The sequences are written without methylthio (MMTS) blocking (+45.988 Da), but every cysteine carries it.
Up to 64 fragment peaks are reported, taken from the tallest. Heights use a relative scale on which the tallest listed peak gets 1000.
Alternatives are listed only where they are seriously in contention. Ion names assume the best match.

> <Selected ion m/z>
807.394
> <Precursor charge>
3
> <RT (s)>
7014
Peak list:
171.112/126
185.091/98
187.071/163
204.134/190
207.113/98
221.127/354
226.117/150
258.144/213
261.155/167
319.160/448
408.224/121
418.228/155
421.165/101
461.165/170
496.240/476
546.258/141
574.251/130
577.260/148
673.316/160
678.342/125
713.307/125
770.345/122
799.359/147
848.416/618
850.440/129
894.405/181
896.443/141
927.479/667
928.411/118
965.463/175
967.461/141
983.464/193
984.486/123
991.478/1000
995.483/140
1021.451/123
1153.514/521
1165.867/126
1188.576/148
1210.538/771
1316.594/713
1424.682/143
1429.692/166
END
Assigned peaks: y2 at 204.134 | y3 at 319.160 | y4 at 418.228 | y6 at 678.342 | y9 at 991.478 | y9(2+) at 496.240 | b9 at 896.443 | b14 at 1429.692 | y9-64 at 927.479 | b10-18 at 965.463 | PSEM(+15.99) internal at 461.165 | PSEM(+15.99)I internal at 574.251 | PSEM(+15.99)IV internal at 673.316
Likeliest peptide: IATGTHSDLSFGELPSEM(+15.99)IVN(+0.98)GK (prob. 90%)
Modified residues: oxidation on M18 and deamidation on N21; Theoretical neutral mass: 2419.1577 Da; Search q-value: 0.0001; Order taken from the database: I1-L9, S10-L14, P15-E17, M18-I19, G22-K23

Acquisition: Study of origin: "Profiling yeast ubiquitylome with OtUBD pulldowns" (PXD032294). The specimen is from Saccharomyces cerevisiae. Sample details: material: whole cell lysate, affinity pulldown eluate; medium: YPD; time: mid-exponential phase. The proteins had been digested by trypsin. Instrument of acquisition: Q Exactive.